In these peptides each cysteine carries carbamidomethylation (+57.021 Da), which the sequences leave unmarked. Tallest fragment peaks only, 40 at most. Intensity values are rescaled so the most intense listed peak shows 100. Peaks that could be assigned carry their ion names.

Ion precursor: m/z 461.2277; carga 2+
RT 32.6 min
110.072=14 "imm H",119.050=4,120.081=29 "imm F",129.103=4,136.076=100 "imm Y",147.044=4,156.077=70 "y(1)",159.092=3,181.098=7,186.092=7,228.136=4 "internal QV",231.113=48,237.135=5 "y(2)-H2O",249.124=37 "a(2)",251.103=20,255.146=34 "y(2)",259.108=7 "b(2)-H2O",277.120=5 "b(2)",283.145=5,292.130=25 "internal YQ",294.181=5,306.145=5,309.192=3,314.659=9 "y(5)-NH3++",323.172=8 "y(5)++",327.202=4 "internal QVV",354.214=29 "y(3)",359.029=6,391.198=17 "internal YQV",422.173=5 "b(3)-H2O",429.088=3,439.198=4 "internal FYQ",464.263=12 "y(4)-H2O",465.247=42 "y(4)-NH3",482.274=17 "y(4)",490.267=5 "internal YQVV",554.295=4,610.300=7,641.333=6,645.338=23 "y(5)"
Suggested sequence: EFYQVVH - 0.99
Modified residues: none; Calculated mass: 920.4392 Da; Precursor mass error: +1.8 ppm; Intensity explained: 78%; Bonds covered: 5 of 6; From protein: Inositol polyphosphate-5-phosphatase A (INPP5A, Q14642); Organism: Homo sapiens; Observed mass: 920.441 Da

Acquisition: Taxonomy: Homo sapiens. The spectra were recorded with HCD fragmentation.